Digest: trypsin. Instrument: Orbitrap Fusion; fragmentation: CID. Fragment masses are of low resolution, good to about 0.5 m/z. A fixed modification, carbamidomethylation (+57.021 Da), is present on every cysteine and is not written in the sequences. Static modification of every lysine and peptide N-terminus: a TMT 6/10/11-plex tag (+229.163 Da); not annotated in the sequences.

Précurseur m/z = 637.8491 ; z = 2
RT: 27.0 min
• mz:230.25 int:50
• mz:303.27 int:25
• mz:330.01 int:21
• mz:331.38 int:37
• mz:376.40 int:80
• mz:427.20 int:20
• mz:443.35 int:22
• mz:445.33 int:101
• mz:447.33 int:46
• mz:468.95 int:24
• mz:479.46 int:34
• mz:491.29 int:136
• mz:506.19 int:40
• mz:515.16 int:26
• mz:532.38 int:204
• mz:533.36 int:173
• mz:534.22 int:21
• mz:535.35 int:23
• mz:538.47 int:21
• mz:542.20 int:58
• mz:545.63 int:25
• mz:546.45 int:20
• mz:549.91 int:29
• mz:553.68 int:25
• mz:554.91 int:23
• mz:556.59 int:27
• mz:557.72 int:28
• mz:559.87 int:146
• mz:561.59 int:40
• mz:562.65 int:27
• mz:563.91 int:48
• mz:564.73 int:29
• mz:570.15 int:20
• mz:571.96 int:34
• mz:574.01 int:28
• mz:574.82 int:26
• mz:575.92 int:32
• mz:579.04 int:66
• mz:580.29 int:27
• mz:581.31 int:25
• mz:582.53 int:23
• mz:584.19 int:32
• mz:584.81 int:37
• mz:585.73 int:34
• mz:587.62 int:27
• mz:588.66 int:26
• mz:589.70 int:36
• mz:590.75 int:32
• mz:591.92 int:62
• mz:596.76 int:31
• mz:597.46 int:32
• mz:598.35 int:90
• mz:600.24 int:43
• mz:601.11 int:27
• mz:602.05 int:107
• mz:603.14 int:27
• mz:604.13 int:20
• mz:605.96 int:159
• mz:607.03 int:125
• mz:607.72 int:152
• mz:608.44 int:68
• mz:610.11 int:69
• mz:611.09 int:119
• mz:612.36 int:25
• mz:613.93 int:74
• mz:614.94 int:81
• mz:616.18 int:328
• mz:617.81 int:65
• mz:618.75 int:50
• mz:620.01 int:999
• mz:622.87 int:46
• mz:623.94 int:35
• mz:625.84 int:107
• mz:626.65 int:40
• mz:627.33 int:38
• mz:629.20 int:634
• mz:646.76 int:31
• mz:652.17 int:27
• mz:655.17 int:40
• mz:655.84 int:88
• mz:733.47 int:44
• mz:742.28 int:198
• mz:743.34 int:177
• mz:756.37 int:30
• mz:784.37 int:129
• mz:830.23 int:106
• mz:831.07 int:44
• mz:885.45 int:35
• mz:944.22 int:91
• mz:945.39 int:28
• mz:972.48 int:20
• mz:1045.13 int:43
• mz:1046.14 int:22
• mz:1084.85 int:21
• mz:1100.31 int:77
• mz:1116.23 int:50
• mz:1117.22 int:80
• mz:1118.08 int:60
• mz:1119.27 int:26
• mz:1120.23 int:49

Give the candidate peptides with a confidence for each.
TNPIETSGAR
How sure: very high, 99%

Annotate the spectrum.
491.29 (y5); 620.01 (y6); 830.23 (y8); 944.22 (y9); 445.33 (b2); 542.20 (b3); 655.17 (b4); 784.37 (b5); 885.45 (b6); 972.48 (b7); 1100.31 (b9); 602.05 (y6-H2O); 427.20 (b2-H2O); 627.33 (a4); 629.20 (prec-H2O²⁺); 831.07 (y8 M+1); 945.39 (y9 M+1)

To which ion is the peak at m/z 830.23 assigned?
Identity of m/z 830.23: y8 - the last 8 residues (PIETSGAR), charge 1+.

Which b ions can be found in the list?
b2, b3, b4, b5, b6, b7 and b9.

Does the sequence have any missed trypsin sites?
Zero.